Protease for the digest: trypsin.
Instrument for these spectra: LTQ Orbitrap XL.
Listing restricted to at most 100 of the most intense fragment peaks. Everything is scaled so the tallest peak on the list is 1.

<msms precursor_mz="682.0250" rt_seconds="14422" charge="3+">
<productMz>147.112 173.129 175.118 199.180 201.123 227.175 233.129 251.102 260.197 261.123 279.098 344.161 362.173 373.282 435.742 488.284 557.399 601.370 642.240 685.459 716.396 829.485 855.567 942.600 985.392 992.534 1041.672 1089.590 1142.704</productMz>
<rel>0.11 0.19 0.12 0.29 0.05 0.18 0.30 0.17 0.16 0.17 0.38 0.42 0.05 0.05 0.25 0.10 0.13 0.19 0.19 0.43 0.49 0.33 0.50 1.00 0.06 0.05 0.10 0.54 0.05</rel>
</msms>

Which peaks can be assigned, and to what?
{"y1 +K": 147.112, "y2 +L": 260.197, "y3 +I": 373.282, "y5 +AL": 557.399, "y6 +Q": 685.459, "y8 +GI": 855.567, "y9 +S": 942.600, "y10 +V": 1041.672, "y11 +T": 1142.704, "b2 +YD": 279.098, "b5 +FSE": 642.240, "b8-H2O": 985.392, "a2": 251.102, "int TV-CO": 173.129, "int LI-CO": 199.180, "int TV": 201.123, "int LI": 227.175, "int PY-CO": 233.129, "int PY": 261.123, "int PYT-H2O": 344.161, "int PYT": 362.173}

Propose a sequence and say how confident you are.
YDFSEPYTVSGIQALILK, firm, 99%

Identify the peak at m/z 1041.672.
The signal at m/z 1041.672 corresponds to y10, namely the last 10 residues (VSGIQALILK), charge 1+.

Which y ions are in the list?
y1, y2, y3, y5, y6, y8, y9, y10 and y11.

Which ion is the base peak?
m/z 942.600 is assigned as y9, that is, the last 9 residues (SGIQALILK), charge 1+.

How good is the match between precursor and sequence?
The error is -1.6 ppm relative to the theoretical m/z of 682.0261.